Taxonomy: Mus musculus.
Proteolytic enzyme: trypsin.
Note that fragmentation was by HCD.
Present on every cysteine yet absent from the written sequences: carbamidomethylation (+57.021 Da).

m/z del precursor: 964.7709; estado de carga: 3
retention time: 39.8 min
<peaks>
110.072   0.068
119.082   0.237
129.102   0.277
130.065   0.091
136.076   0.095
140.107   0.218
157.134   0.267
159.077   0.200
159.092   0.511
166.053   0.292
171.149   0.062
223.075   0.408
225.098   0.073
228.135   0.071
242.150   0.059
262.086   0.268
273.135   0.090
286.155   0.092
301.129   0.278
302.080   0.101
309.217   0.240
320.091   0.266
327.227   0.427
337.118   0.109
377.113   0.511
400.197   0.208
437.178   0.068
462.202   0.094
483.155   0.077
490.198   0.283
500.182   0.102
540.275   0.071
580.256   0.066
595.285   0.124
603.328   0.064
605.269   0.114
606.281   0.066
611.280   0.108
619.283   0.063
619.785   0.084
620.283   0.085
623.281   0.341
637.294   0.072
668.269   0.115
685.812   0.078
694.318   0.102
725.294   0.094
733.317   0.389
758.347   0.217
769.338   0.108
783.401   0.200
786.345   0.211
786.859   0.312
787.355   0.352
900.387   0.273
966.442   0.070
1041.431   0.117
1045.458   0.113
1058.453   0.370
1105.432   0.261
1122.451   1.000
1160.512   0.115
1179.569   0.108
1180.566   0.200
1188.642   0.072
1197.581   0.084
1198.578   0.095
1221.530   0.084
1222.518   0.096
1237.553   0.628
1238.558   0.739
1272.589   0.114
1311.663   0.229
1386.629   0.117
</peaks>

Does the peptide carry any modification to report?
Yes - oxidation on M27.

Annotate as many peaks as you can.
1122.45 y12; 159.09 immonium W; 377.11 b3; 223.08 y2; 733.32 b6; 1058.45 y12-64; 787.36 b13(2+) 13C; 786.86 b13(2+); 166.05 y1; 490.20 b4; 301.13 int. NW; 262.09 b2; 320.09 y3-17; 1105.43 y12-17; 400.20 int. NWV; 159.08 y2-64; 1386.63 b12; 668.27 y6; 1272.59 b11; 1045.46 b9; 337.12 y3; 500.18 y4; 136.08 immonium Y; 462.20 a4; 725.29 y7; 286.16 int. WV; 273.14 int. NW-28; 1221.53 y13; 483.16 y4-17; 228.14 int. NI; 540.28 int. PSQNI; 580.26 b10(2+)

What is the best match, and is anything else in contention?
TCDIKDPSQNINWVVPEGGGGPAYNGM[Oxidation]
Confidence: 0.99